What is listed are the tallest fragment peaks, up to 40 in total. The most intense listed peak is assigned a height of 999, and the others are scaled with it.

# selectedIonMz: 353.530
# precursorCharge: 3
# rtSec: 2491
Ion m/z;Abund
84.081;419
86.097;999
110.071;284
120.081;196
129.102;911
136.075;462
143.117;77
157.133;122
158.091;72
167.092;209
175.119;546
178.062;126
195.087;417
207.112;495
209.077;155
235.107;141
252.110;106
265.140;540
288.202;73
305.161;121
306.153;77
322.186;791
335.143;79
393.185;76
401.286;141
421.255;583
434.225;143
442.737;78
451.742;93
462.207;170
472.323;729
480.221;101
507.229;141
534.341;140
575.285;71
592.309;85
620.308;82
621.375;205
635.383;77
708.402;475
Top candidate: (cam)-VGHSSLVFR
Assignment confidence: low
Lower-ranked matches: VGH(cam)SSLVFR (very low)
Positional isomers that this scan does not fully resolve.
Measured neutral mass: 1057.568 Da
Identified fragments, taking the likeliest candidate:
mz,ion
86.097,Imm-L/I
110.071,Imm-H
120.081,Imm-F
129.102,a1
158.091,y1-NH3
167.092,int. GH-CO
175.119,y1
195.087,int. GH
305.161,y2-NH3
322.186,y2
421.255,y3
442.737,b8++
451.742,y8++
507.229,b5-H2O
534.341,y4
620.308,b6-H2O
621.375,y5
708.402,y6

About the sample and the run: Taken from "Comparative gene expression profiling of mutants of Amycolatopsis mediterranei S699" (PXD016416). This one is from Amycolatopsis mediterranei S699. The sample: material: cells. Cleaved with trypsin. These spectra were measured on Q Exactive.